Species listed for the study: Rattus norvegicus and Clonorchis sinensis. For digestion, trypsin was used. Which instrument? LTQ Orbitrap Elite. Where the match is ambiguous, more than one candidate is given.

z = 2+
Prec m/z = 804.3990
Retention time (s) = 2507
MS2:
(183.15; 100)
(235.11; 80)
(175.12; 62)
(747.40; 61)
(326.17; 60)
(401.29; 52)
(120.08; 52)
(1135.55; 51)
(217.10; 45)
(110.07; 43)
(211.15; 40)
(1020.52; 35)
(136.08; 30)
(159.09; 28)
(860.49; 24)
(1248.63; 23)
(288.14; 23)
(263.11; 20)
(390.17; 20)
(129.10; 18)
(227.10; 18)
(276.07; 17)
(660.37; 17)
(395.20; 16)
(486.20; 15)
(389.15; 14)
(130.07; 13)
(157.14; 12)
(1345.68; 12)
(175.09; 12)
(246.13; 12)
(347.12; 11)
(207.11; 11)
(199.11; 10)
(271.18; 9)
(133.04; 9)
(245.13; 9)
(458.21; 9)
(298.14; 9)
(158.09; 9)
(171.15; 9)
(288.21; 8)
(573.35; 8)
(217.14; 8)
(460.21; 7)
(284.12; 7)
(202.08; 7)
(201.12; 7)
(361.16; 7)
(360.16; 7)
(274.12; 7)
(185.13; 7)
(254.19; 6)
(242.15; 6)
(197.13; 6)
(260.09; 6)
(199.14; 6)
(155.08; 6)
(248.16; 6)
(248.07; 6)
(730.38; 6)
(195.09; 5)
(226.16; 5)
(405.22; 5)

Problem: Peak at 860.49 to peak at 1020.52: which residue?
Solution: The interval measures 160.03 and matches cysteine (C) with carbamidomethylation, residue mass 160.03.

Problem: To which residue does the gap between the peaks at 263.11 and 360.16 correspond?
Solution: That is a gap of 97.05, so it matches proline (P) (residue mass 97.05).

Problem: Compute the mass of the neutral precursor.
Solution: It is 1606.783 Da, since (m/z − 1.00728) × 2 gives that value.

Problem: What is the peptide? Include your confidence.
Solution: DFPLDC(cam)ISSGDLLR
Certainty: near certain
Other candidates: none close

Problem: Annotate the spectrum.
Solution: 175.12 y1, 288.21 y2, 401.29 y3, 660.37 y6, 747.40 y7, 860.49 y8, 1020.52 y9, 1135.55 y10, 1248.63 y11, 1345.68 y12, 263.11 b2, 360.16 b3, 158.09 y1-NH3, 271.18 y2-NH3, 730.38 y7-NH3, 235.11 a2, 183.15 internal-PL-CO, 201.12 internal-IS, 211.15 internal-PL, 217.14 internal-FP-CO, 245.13 internal-FP, 246.13 internal-C(cam)I-CO, 248.07 internal-DC(cam)-CO, 260.09 internal-SGD, 274.12 internal-C(cam)I, 276.07 internal-DC(cam), 326.17 internal-PLD, 347.12 internal-SSGD, 361.16 internal-C(cam)IS, 389.15 internal-LDC(cam), 486.20 internal-PLDC(cam), 120.08 immonium F, 133.04 immonium C(cam)

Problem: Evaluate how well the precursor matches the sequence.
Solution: We calculate m/z 804.3903, so the error is +10.8 ppm.

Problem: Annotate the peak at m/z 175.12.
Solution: m/z 175.12 = y1; the last residue (R), charge 1+.

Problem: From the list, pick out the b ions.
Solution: b2 and b3.

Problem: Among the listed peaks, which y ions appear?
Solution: y1, y2, y3, y6, y7, y8, y9, y10, y11 and y12.